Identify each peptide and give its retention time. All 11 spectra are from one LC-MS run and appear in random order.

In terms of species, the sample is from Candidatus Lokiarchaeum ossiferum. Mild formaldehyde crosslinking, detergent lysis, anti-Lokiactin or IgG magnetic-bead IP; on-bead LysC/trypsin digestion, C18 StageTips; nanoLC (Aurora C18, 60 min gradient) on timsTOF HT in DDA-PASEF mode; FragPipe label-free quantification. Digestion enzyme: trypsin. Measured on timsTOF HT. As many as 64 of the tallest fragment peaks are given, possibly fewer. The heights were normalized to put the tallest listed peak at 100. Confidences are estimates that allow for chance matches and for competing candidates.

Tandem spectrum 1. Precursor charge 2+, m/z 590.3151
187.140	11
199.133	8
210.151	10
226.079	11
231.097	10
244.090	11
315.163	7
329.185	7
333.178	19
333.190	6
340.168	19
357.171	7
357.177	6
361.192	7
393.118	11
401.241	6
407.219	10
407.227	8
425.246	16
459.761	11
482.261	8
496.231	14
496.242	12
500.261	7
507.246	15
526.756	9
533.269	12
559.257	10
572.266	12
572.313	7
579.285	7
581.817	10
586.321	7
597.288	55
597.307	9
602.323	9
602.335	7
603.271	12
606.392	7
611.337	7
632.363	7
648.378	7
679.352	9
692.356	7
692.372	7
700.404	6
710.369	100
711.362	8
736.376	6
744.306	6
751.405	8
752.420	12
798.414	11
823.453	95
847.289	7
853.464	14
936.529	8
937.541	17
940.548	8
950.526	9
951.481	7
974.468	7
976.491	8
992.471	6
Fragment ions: {"333.178": "y(3)", "496.242": "y(4)", "597.288": "y(5)", "710.369": "y(6)", "823.453": "y(7)", "936.529": "y(8)", "244.090": "b(2)", "357.177": "b(3)", "976.491": "b(8)", "315.163": "y(3)-H2O", "579.285": "y(5)-H2O", "692.356": "y(6)-H2O", "459.761": "y(8)-H2O^2+", "226.079": "b(2)-H2O", "329.185": "a(3)", "507.246": "int LTYE"}
Top hit: ENLLLTYEGK - confident, 99%
RT: 41.9 min

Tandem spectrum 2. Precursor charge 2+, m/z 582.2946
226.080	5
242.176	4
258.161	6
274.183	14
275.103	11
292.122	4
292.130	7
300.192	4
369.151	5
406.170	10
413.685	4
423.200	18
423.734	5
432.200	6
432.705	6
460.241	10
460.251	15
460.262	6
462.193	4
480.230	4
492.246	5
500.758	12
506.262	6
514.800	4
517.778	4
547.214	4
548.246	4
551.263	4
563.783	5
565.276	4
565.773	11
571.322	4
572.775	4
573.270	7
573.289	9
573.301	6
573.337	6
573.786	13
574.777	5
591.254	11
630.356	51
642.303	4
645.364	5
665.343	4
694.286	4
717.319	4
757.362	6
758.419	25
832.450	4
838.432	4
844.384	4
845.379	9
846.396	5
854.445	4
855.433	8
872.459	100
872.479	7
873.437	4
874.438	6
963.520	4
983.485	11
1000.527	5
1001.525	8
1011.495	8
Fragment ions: {"274.183": "y(2)", "460.251": "y(4)", "573.337": "y(5)", "630.356": "y(6)", "758.419": "y(7)", "872.459": "y(8)", "1000.527": "y(9)", "500.758": "y(9)^2+", "292.130": "b(2)", "406.170": "b(3)", "591.254": "b(5)", "854.445": "y(8)-H2O", "855.433": "y(8)-NH3", "983.485": "y(9)-NH3", "492.246": "y(9)-NH3^2+", "275.103": "b(2)-NH3", "757.362": "b(7)-H2O", "573.289": "precursor-H2O^2+", "573.786": "precursor-NH3^2+"}
Top hit: YQNQGIADVR - confident, 99%
RT: 24.7 min

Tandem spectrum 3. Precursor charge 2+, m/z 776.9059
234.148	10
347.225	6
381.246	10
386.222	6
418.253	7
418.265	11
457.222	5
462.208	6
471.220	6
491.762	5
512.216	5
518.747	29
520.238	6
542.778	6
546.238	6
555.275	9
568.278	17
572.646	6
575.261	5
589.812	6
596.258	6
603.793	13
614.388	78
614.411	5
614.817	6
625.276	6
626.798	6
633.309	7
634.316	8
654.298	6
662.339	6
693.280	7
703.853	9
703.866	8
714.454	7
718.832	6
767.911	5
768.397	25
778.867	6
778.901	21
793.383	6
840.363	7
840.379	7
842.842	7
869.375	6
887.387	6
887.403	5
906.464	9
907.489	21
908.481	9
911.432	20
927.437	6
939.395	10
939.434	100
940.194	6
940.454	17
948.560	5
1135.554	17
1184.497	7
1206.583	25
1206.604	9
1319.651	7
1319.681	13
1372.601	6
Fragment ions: {"234.148": "y(2)", "347.225": "y(3)", "418.265": "y(4)", "614.388": "y(6)", "840.363": "b(7)", "939.434": "b(8)", "518.747": "b(9)^2+", "1135.554": "b(10)", "568.278": "b(10)^2+", "1206.583": "b(11)", "603.793": "b(11)^2+", "1319.681": "b(12)", "703.853": "b(13)^2+", "512.216": "b(5)-H2O", "911.432": "a(8)", "767.911": "precursor-H2O^2+", "768.397": "precursor-NH3^2+", "381.246": "int PVAI"}
Top hit: RDGSNYFVPVAISK - confident, 99%
RT: 41.0 min

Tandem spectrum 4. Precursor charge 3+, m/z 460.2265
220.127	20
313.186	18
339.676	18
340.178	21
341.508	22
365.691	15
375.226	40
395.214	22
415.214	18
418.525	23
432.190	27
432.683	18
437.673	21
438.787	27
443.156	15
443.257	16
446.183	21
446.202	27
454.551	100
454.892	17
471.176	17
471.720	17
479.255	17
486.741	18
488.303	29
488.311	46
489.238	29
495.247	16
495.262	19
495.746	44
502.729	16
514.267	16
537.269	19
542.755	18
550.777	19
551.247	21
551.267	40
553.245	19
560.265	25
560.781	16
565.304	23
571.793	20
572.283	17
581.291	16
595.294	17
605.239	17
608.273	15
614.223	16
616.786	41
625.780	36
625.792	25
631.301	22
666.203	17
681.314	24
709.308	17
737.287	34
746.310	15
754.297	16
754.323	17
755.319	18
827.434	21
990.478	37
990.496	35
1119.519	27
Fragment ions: {"375.226": "y(3)", "488.311": "y(4)", "313.186": "y(5)^2+", "827.434": "y(7)", "990.496": "y(8)", "495.746": "y(8)^2+", "1119.519": "y(9)", "560.265": "y(9)^2+", "625.792": "y(10)^2+", "754.297": "b(6)", "446.183": "b(7)^2+", "502.729": "b(8)^2+", "616.786": "b(10)^2+", "486.741": "y(8)-H2O^2+", "551.267": "y(9)-H2O^2+", "737.287": "b(6)-NH3", "437.673": "b(7)-NH3^2+", "608.273": "b(10)-NH3^2+", "454.551": "precursor-NH3^3+"}
Top hit: KMEYSDHLVEK - confident, 99%
RT: 23.2 min

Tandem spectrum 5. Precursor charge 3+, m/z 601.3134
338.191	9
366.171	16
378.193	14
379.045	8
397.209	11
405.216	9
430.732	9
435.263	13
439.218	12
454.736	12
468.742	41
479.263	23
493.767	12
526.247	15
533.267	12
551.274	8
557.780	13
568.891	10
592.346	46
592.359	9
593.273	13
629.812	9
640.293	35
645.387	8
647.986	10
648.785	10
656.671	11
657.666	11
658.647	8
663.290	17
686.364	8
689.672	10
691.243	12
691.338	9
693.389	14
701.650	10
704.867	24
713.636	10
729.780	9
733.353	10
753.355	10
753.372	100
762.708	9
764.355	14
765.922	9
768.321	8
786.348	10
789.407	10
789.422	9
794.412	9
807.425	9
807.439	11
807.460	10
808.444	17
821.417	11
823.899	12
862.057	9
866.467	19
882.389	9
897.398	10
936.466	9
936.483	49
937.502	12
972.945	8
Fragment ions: {"397.209": "y(3)", "526.247": "y(4)", "640.293": "y(5)", "753.372": "y(6)", "866.467": "y(7)", "366.171": "b(3)", "479.263": "b(4)", "592.346": "b(5)", "693.389": "b(6)", "807.439": "b(7)", "936.483": "b(8)", "468.742": "b(8)^2+", "338.191": "b(6)-H2O^2+", "789.422": "b(7)-H2O"}
Top hit: DIHILTNEILNESYK - confident, 99%
RT: 51.9 min

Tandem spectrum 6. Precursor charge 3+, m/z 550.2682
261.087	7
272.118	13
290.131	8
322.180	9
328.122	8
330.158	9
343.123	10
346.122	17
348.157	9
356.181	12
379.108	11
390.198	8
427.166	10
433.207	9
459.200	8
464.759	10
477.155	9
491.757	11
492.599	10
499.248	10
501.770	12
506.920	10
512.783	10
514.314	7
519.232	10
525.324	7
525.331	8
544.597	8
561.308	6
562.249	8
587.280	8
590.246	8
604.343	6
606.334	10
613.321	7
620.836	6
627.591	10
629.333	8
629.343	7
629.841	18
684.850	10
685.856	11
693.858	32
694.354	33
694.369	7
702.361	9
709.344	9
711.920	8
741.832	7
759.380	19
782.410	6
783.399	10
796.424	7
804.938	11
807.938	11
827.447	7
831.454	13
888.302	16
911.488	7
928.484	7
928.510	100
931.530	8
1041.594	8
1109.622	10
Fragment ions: {"390.198": "y(3)", "831.454": "y(7)", "928.510": "y(8)", "464.759": "y(8)^2+", "1041.594": "y(9)", "629.343": "y(11)^2+", "693.858": "y(12)^2+", "759.380": "y(13)^2+", "911.488": "y(8)-NH3", "512.783": "y(9)-NH3^2+", "684.850": "y(12)-H2O^2+", "544.597": "precursor-NH3^3+", "346.122": "int ESE", "694.354": "y(12)^2+ isotope"}
Top hit: MMESEIPAKIEENK - confident, 99%
RT: 33.5 min

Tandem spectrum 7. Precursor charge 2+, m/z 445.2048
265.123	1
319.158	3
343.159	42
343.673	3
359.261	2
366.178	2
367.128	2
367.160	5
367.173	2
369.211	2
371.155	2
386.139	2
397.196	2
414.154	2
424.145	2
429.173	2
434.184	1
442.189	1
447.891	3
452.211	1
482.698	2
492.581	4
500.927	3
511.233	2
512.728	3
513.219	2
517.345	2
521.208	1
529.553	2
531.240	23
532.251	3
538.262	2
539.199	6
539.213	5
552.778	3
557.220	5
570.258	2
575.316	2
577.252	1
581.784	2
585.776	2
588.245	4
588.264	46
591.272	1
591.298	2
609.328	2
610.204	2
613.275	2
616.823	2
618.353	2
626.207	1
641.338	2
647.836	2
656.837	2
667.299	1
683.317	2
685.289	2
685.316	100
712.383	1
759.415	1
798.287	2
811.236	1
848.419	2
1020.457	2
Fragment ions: {"319.158": "y(3)", "434.184": "y(4)", "531.240": "y(5)", "588.264": "y(6)", "685.316": "y(7)", "343.159": "y(7)^2+", "570.258": "y(6)-H2O", "667.299": "y(7)-H2O", "367.160": "int PGPD"}
Top hit: GFPGPDGDK - confident, 99%
RT: 23.1 min

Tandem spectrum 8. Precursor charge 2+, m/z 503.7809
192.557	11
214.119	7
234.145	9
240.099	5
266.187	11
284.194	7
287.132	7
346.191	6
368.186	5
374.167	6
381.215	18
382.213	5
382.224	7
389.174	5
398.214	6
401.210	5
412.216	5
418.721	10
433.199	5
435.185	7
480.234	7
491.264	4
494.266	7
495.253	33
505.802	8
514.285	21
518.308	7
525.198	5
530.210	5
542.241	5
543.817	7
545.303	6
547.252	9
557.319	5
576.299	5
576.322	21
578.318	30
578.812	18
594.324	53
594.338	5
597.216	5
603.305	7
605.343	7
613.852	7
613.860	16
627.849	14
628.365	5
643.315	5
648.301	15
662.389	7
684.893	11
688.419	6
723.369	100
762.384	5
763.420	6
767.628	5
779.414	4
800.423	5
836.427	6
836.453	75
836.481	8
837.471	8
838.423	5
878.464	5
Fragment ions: {"234.145": "y(2)", "381.215": "y(3)", "495.253": "y(4)", "594.324": "y(5)", "723.369": "y(6)", "836.453": "y(7)", "418.721": "y(7)^2+", "284.194": "b(3)", "576.322": "y(5)-H2O", "266.187": "b(3)-H2O", "214.119": "int VN"}
Top hit: GILEVNFSK - confident, 99%
RT: 43.4 min

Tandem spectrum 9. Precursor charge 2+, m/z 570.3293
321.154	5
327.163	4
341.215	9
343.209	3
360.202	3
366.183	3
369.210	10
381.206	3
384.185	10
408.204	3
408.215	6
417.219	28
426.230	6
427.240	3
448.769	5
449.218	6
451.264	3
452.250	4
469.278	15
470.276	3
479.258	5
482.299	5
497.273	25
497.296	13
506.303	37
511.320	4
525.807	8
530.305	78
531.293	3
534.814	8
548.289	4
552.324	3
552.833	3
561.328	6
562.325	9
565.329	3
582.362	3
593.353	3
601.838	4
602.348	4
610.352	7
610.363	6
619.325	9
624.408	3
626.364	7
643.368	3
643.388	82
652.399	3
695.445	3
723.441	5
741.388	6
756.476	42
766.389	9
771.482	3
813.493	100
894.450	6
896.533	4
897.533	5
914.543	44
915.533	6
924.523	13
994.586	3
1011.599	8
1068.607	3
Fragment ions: {"360.202": "y(3)", "417.219": "y(4)", "530.305": "y(5)", "643.388": "y(6)", "756.476": "y(7)", "813.493": "y(8)", "914.543": "y(9)", "1011.599": "y(10)", "506.303": "y(10)^2+", "1068.607": "y(11)", "534.814": "y(11)^2+", "327.163": "b(4)", "384.185": "b(5)", "497.273": "b(6)", "610.352": "b(7)", "723.441": "b(8)", "626.364": "y(6)-NH3", "896.533": "y(9)-H2O", "897.533": "y(9)-NH3", "448.769": "y(9)-H2O^2+", "994.586": "y(10)-NH3", "497.296": "y(10)-H2O^2+", "525.807": "y(11)-H2O^2+", "366.183": "b(5)-H2O", "479.258": "b(6)-H2O", "469.278": "a(6)", "582.362": "a(7)", "695.445": "a(8)", "561.328": "precursor-H2O^2+", "482.299": "int PTGLI"}
Top hit: AGPTGLILGNAR - confident, 99%
RT: 39.2 min

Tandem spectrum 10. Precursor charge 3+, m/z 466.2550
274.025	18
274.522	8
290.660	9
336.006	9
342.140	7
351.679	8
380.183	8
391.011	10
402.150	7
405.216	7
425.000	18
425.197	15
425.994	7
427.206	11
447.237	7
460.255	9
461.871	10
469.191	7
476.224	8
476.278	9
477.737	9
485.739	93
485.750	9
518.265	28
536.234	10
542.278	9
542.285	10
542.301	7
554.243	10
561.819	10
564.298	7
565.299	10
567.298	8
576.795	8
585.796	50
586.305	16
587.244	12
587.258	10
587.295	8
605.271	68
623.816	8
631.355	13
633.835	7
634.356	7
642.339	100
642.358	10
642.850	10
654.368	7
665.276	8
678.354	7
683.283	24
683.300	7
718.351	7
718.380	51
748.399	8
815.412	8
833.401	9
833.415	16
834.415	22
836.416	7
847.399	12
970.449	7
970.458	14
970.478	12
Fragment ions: {"518.265": "y(4)", "631.355": "y(5)", "718.380": "y(6)", "833.415": "y(7)", "970.478": "y(8)", "485.739": "y(8)^2+", "542.278": "y(9)^2+", "585.796": "y(10)^2+", "642.339": "y(11)^2+", "815.412": "y(7)-H2O", "576.795": "y(10)-H2O^2+", "633.835": "y(11)-NH3^2+", "748.399": "b(7)-H2O", "460.255": "precursor-H2O^3+"}
Top hit: ILSIHDSITQNR - confident, 99%
RT: 32.5 min

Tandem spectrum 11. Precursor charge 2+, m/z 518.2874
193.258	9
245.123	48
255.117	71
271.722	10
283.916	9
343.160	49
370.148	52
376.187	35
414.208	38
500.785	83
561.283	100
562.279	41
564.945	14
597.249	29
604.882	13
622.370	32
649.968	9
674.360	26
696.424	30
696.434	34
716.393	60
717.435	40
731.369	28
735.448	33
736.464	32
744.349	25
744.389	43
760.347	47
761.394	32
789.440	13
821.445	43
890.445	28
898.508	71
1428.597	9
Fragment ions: {"735.448": "y(6)", "898.508": "y(7)", "414.208": "b(3)", "561.283": "b(4)", "674.360": "b(5)", "761.394": "b(6)", "717.435": "y(6)-H2O"}
Top hit: HYIFISQK - confident, 99%
RT: 29.7 min